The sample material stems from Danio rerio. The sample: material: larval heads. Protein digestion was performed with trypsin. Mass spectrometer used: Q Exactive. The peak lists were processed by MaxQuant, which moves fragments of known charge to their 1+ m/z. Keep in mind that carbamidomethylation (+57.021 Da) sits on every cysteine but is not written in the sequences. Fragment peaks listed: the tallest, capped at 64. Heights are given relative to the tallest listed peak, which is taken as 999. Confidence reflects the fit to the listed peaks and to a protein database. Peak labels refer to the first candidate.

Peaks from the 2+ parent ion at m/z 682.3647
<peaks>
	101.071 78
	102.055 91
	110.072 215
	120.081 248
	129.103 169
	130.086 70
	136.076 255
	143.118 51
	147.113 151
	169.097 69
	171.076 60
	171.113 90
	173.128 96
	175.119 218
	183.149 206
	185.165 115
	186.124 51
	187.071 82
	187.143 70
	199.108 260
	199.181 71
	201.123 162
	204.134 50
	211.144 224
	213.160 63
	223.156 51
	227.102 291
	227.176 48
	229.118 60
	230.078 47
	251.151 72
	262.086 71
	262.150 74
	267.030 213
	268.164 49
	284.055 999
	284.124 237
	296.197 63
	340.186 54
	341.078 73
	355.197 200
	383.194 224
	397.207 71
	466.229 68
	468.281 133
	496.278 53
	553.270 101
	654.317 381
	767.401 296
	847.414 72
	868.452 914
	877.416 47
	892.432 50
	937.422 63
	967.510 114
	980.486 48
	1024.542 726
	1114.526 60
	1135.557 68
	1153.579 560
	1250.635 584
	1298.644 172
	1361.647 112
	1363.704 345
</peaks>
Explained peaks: y7 = 868.452, y9 = 1024.542, y11 = 1250.635, y10 = 1153.579, y5 = 654.317, y6 = 767.401, int(PE) = 227.102, int(PE-CO) = 199.108, immonium Y = 136.076, int(PEG) = 284.124, b2 = 211.144, int(PEGV) = 383.194, y1 = 175.119, a2 = 183.149, int(VT) = 201.123, a5 = 468.281, y8 = 967.510, y4 = 553.270, int(VT-CO) = 173.128, immonium E = 102.055, int(EG) = 187.071, immonium Q = 101.071, y2 = 262.150, b4 = 397.207, y10-H2O = 1135.557, b3 = 340.186, b5 = 496.278
Peptide call: LPEGVTITYQSR [very strong]
PTMs: none; Monoisotopic mass: 1362.7143 Da; Share of listed intensity explained: 59%; Bond coverage: 10 of 11; Measured neutral mass: 1362.715 Da